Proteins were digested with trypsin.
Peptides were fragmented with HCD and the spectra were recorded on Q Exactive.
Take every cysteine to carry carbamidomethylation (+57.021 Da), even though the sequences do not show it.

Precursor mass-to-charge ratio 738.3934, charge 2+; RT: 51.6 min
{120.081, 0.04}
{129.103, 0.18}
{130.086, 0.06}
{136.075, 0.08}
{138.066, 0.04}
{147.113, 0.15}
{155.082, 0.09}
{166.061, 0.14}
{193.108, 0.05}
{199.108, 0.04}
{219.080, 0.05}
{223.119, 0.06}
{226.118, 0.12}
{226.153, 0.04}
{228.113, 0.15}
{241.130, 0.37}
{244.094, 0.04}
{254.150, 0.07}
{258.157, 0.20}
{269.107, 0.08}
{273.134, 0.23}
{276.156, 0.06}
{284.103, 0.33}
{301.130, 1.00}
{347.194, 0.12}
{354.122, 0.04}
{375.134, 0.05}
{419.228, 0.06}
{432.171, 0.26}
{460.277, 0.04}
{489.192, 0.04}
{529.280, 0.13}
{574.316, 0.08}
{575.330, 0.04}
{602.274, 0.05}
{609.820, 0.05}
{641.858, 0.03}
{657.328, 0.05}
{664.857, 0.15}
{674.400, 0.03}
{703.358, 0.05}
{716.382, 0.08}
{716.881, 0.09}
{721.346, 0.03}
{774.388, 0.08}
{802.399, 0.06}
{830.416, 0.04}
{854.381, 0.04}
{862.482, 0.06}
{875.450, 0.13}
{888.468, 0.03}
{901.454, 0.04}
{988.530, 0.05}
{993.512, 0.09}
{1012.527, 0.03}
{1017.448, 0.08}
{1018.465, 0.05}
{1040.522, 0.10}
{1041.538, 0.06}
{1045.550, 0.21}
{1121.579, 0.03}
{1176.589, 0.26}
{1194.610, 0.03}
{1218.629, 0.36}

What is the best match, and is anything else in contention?
TRPQMSTVRPGVF
Assignment confidence: 99%

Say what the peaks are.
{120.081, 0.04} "F immonium"
{129.103, 0.18} "n/a"
{130.086, 0.06} "n/a"
{136.075, 0.08} "n/a"
{138.066, 0.04} "n/a"
{147.113, 0.15} "n/a"
{155.082, 0.09} "n/a"
{166.061, 0.14} "n/a"
{193.108, 0.05} "n/a"
{199.108, 0.04} "n/a"
{219.080, 0.05} "n/a"
{223.119, 0.06} "n/a"
{226.118, 0.12} "n/a"
{226.153, 0.04} "n/a"
{228.113, 0.15} "n/a"
{241.130, 0.37} "b2-NH3"
{244.094, 0.04} "n/a"
{254.150, 0.07} "PGV internal"
{258.157, 0.20} "b2"
{269.107, 0.08} "n/a"
{273.134, 0.23} "n/a"
{276.156, 0.06} "n/a"
{284.103, 0.33} "n/a"
{301.130, 1.00} "n/a"
{347.194, 0.12} "n/a"
{354.122, 0.04} "n/a"
{375.134, 0.05} "n/a"
{419.228, 0.06} "y4"
{432.171, 0.26} "n/a"
{460.277, 0.04} "n/a"
{489.192, 0.04} "n/a"
{529.280, 0.13} "b9++"
{574.316, 0.08} "n/a"
{575.330, 0.04} "y5"
{602.274, 0.05} "n/a"
{609.820, 0.05} "y11++"
{641.858, 0.03} "n/a"
{657.328, 0.05} "n/a"
{664.857, 0.15} "n/a"
{674.400, 0.03} "y6"
{703.358, 0.05} "n/a"
{716.382, 0.08} "n/a"
{716.881, 0.09} "n/a"
{721.346, 0.03} "n/a"
{774.388, 0.08} "a7"
{802.399, 0.06} "b7"
{830.416, 0.04} "n/a"
{854.381, 0.04} "n/a"
{862.482, 0.06} "y8"
{875.450, 0.13} "n/a"
{888.468, 0.03} "n/a"
{901.454, 0.04} "b8"
{988.530, 0.05} "n/a"
{993.512, 0.09} "y9"
{1012.527, 0.03} "n/a"
{1017.448, 0.08} "n/a"
{1018.465, 0.05} "n/a"
{1040.522, 0.10} "b9-NH3"
{1041.538, 0.06} "n/a"
{1045.550, 0.21} "n/a"
{1121.579, 0.03} "y10"
{1176.589, 0.26} "n/a"
{1194.610, 0.03} "b11-NH3"
{1218.629, 0.36} "y11"

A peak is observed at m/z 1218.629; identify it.
Identity of m/z 1218.629: y11 - the last 11 residues (PQMSTVRPGVF), charge 1+.

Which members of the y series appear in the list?
y4, y5, y6, y8, y9, y10 and y11.

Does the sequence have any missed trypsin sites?
No site was missed.

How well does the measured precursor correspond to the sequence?
Since the calculated m/z is 738.3930, the error works out to +0.5 ppm.